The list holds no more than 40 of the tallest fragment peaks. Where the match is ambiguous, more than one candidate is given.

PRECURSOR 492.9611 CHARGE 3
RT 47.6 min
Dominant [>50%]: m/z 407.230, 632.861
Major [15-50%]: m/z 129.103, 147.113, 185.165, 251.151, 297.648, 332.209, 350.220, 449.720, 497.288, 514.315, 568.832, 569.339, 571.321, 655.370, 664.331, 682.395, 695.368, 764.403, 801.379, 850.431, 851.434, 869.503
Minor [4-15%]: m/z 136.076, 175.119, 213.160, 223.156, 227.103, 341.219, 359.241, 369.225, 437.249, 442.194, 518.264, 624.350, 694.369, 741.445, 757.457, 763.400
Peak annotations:
m/z 175.119: y1 +R
m/z 359.241: y3 +LA
m/z 571.321: y5 +PD
m/z 568.832: y10 2+
m/z 632.861: y11 2+ +Q
m/z 682.395: y12 2+ +V
m/z 213.160: b2 +LV
m/z 341.219: b3 +Q
m/z 624.350: y11-NH3 2+
m/z 185.165: a2
m/z 569.339: y10 2+ M+1
Match: LVQQRPALPDLAR
Confidence: high, 99%
Modified residues: none | Elemental formula: C65H113N21O18 | Calculated monoisotopic mass: 1475.8572 Da | Precursor mass error: +2.9 ppm | Bonds covered: 6 of 12 | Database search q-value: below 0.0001 | Source protein: HEAT repeat-containing protein 3 (Heatr3, A0A8C2N3W2) | Protein positions: 65-77 | Observed mass: 1475.861 Da
Apparently also in the isolation window: HLVFQSVEQPYK (3+), giving y1 147.113, b2 251.151, b3 350.220, y3 407.230, b4 497.288, y5 664.331, y6 763.400, y7 850.431

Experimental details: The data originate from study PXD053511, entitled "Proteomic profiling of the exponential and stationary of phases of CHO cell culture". Species sampled: Cricetulus griseus. Conditions of this sample: strain: CHO-K1GS (non-antibody producing); material: cell pellet; medium: CD FortiCHO with 4 mM L-glutamine; treatment: cycloheximide before harvest; dose: 100 µg/ml for 5 min; time: 96 h (exponential phase). The protein sample was treated with trypsin for digestion. Instrument used: Orbitrap Eclipse. Fragmentation used: HCD.